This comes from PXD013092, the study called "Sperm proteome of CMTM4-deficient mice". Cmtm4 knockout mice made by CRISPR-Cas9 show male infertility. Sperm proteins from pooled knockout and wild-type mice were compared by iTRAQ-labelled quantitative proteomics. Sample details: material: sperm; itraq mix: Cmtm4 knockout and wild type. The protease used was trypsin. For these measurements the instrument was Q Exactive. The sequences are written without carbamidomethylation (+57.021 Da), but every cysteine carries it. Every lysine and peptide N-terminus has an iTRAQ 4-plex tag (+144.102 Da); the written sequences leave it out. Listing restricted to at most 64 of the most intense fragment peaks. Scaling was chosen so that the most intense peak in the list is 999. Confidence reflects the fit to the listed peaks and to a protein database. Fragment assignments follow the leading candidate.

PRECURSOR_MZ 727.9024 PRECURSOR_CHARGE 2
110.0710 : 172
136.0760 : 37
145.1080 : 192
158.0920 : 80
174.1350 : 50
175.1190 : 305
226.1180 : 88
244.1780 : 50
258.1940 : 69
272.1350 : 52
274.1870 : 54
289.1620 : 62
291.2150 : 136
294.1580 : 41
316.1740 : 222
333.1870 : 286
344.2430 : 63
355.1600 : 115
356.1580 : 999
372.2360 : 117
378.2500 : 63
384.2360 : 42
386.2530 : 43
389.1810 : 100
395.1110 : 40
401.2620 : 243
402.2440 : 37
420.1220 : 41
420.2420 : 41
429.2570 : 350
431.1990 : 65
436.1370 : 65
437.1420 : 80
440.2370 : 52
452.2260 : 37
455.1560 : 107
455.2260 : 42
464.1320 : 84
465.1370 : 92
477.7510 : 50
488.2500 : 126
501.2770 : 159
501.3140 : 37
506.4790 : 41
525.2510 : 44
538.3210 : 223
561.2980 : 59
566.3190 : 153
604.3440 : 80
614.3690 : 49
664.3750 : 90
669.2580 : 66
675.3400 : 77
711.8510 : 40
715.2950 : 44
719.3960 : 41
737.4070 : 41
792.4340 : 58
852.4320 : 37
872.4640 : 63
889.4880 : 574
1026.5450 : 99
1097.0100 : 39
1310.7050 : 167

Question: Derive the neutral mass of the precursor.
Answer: Evaluating 2 × (m/z − 1.00728) gives 1453.790 Da.

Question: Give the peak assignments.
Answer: 110.0710: imm. H, 136.0760: imm. Y, 145.1080: whole tag, 158.0920: y1-NH3, 174.1350: a1, 175.1190: y1, 272.1350: y2-NH3, 289.1620: y2, 316.1740: b3, 384.2360: y3-H2O, 389.1810: internal-PQY, 401.2620: a4, 402.2440: y3, 429.2570: b4, 477.7510: b8 2+, 488.2500: internal-PQYV, 501.3140: y4, 538.3210: a5, 566.3190: b5, 664.3750: y5, 719.3960: p-NH3 2+, 792.4340: y6, 872.4640: y7-NH3, 889.4880: y7, 1026.5450: y8

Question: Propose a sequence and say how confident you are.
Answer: GGGLHPQYVINR
ID confidence: confident, 99%

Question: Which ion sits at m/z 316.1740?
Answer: m/z 316.1740 = b3; the first 3 residues (GGG), charge 1+.

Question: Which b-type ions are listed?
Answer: b3, b4, b5 and b8.

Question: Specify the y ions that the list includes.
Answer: y1, y2, y3, y4, y5, y6, y7 and y8.

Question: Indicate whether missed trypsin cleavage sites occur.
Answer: Missed sites: 0.